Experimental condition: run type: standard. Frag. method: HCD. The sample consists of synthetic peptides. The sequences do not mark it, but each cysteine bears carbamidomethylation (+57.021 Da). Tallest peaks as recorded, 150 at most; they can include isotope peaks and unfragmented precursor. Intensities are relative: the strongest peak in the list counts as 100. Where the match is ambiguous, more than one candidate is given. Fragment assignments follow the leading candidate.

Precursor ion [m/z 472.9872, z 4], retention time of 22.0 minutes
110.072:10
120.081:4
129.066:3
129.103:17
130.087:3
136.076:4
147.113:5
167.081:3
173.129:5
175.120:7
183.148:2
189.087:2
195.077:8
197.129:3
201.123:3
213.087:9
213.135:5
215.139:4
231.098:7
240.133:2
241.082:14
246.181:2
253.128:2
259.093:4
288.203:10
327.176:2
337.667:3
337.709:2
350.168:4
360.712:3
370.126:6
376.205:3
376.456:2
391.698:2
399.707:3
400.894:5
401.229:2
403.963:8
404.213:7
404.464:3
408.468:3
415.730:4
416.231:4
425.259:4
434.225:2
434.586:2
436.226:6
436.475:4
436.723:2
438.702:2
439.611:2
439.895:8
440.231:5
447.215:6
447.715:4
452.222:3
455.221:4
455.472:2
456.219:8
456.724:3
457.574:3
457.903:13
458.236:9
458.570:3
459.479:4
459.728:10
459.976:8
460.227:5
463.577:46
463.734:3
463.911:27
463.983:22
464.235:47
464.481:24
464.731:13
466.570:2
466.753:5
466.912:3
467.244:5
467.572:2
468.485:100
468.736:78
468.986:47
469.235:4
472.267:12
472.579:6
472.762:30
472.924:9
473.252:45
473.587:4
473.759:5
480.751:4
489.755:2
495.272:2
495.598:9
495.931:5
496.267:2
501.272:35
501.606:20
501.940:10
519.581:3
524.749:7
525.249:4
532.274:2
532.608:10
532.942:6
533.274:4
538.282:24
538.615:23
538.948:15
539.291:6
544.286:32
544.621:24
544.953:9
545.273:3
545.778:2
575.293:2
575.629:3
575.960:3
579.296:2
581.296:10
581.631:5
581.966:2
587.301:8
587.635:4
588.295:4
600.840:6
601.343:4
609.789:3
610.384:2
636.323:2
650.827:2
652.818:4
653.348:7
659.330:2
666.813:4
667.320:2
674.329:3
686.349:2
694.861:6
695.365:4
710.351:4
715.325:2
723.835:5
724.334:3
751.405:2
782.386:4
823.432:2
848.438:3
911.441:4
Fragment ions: 175.12 (y1+ +R), 288.20 (y2+ +L), 425.26 (y3+ +H), 213.14 (y3++), 653.35 (y5+ +NN), 327.18 (y5++), 782.39 (y6+ +E), 391.70 (y6++), 911.44 (y7+ +E), 456.22 (y7++), 524.75 (y8++ +H), 350.17 (y8+++), 581.30 (y9++ +L), 439.90 (y10+++ +R), 694.86 (y11++ +A), 463.58 (y11+++), 751.41 (y12++ +L), 501.27 (y12+++), 376.21 (y12++++), 544.29 (y13+++ +E), 408.47 (y13++++), 587.30 (y14+++ +E), 259.09 (b2+ +EE), 489.76 (b8++), 636.32 (y5-NH3+), 447.22 (y7-H2O++), 650.83 (y10-NH3++), 686.35 (y11-NH3++), 241.08 (b2-H2O+), 370.13 (b3-H2O+), 710.35 (b6-H2O+), 823.43 (b7-H2O+), 480.75 (b8-H2O++), 545.27 (b9-H2O++), 609.79 (b10-H2O++), 666.81 (b11-H2O++), 723.84 (b12-H2O++), 231.10 (a2+), 468.49 (p-H2O++++), 468.74 (p-NH3++++), 110.07 (Imm-H), 376.46 (y12++++ M+1), 440.23 (y10+++ M+1), 447.72 (y7-H2O++ M+1), 456.72 (y7++ M+1), 463.91 (y11+++ M+1), 468.99 (p-NH3++++ M+1), 469.24 (p-NH3++++ M+2), 501.61 (y12+++ M+1), 501.94 (y12+++ M+2), 525.25 (y8++ M+1), 544.62 (y13+++ M+1), 544.95 (y13+++ M+2), 545.78 (b9-H2O++ M+1), 587.64 (y14+++ M+1), 667.32 (b11-H2O++ M+1), 695.37 (y11++ M+1), 724.33 (b12-H2O++ M+1)
Sequence: EEELARLHEENNHLR
How sure: 99%
Other candidates: none
Formula: C78H125N27O28
Calculated mass: 1887.9187 Da
Mass error: +0.5 ppm
Observed mass: 1887.920 Da
Order not shown by the fragments: none